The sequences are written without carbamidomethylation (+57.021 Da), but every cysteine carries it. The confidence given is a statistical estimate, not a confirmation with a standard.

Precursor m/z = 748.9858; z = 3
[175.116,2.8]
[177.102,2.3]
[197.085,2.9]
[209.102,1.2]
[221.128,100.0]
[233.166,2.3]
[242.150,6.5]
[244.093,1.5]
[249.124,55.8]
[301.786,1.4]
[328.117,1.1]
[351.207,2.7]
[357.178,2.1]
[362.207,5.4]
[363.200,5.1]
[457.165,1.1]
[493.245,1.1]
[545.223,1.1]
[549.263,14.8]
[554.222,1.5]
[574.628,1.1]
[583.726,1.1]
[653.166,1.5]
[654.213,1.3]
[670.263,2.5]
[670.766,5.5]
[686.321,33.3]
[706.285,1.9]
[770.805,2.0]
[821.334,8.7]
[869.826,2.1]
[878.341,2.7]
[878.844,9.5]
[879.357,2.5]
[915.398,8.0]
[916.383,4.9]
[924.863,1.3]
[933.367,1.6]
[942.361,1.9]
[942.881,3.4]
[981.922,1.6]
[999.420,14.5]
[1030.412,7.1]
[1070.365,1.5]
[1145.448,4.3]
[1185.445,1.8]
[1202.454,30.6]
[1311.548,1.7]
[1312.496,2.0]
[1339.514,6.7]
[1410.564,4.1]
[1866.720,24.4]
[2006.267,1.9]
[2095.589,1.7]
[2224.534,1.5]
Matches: {"TFLQDTEAHGDDNDHGESTR": "almost certain, 99%"}
Formula: C90H133N29O39
Theoretical neutral mass: 2243.9315 Da
Share of listed intensity explained: 79%
Source protein: Uncharacterized protein (SMACR_06283, A0A8S9A1B1)
Order taken from the database: T1-F2, D5-E7, N13-D14, G16-E17, S18-T19
Ion assignments:
[175.116,2.8] y1
[177.102,2.3] unknown
[197.085,2.9] unknown
[209.102,1.2] internal-AH
[221.128,100.0] a2
[233.166,2.3] unknown
[242.150,6.5] internal-LQ
[244.093,1.5] internal-QD
[249.124,55.8] b2
[301.786,1.4] unknown
[328.117,1.1] unknown
[351.207,2.7] unknown
[357.178,2.1] internal-LQD
[362.207,5.4] b3
[363.200,5.1] y3
[457.165,1.1] unknown
[493.245,1.1] unknown
[545.223,1.1] unknown
[549.263,14.8] y5
[554.222,1.5] unknown
[574.628,1.1] unknown
[583.726,1.1] unknown
[653.166,1.5] unknown
[654.213,1.3] unknown
[670.263,2.5] y12(2+)
[670.766,5.5] unknown
[686.321,33.3] y6
[706.285,1.9] unknown
[770.805,2.0] unknown
[821.334,8.7] unknown
[869.826,2.1] y16-17(2+)
[878.341,2.7] y16(2+)
[878.844,9.5] unknown
[879.357,2.5] unknown
[915.398,8.0] y8
[916.383,4.9] unknown
[924.863,1.3] unknown
[933.367,1.6] b17-17(2+)
[942.361,1.9] y17(2+)
[942.881,3.4] unknown
[981.922,1.6] unknown
[999.420,14.5] unknown
[1030.412,7.1] y9
[1070.365,1.5] unknown
[1145.448,4.3] y10
[1185.445,1.8] y11-17
[1202.454,30.6] y11
[1311.548,1.7] unknown
[1312.496,2.0] unknown
[1339.514,6.7] y12
[1410.564,4.1] y13
[1866.720,24.4] y17-17
[2006.267,1.9] unknown
[2095.589,1.7] unknown
[2224.534,1.5] unknown

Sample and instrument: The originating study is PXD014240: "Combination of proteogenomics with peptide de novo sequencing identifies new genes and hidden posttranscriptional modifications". The sample was sourced from Sordaria macrospora. Recorded for this sample: strain: R19027 (wild type); genotype: wild type; genome: PRJNA391581; material: mycelium; time: 7 days; medium: BMM liquid medium; method: trypsin digestion, pH 8. Cleavage enzyme: trypsin.